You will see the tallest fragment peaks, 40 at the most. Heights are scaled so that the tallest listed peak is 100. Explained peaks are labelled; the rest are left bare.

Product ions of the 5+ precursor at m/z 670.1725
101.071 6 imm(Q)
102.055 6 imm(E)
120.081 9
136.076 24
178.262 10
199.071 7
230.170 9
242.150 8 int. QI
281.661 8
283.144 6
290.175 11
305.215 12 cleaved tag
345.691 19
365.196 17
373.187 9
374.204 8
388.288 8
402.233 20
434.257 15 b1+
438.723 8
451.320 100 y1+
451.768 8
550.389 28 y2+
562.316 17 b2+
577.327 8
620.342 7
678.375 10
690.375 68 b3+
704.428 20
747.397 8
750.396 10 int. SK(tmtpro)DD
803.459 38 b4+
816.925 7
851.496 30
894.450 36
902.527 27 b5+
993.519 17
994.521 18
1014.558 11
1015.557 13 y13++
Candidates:
1. (tmtpro)-EQQIVIQSSGGLSK(tmtpro)DDIENM(ox)VK(tmtpro) (90%)
Modified residues: a TMTpro tag on the N-terminus, a TMTpro tag on K14, oxidation on M20 and a TMTpro tag on K22
Molecular formula: C125[13C]21H247N31[15N]6O48S
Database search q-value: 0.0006
Source protein: Stress-70 protein, mitochondrial (Hspa9, P38647)
Residues: 542-563
Taxon: Mus musculus
Order taken from the database: I6-S9, G10-M20

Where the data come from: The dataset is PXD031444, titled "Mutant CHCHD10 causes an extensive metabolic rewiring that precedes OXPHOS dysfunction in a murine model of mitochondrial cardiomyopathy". Biological source: Mus musculus. The sample: material: heart. The protein sample was treated with trypsin for digestion. The spectra come from Orbitrap Fusion Lumos, and fragmentation was by HCD.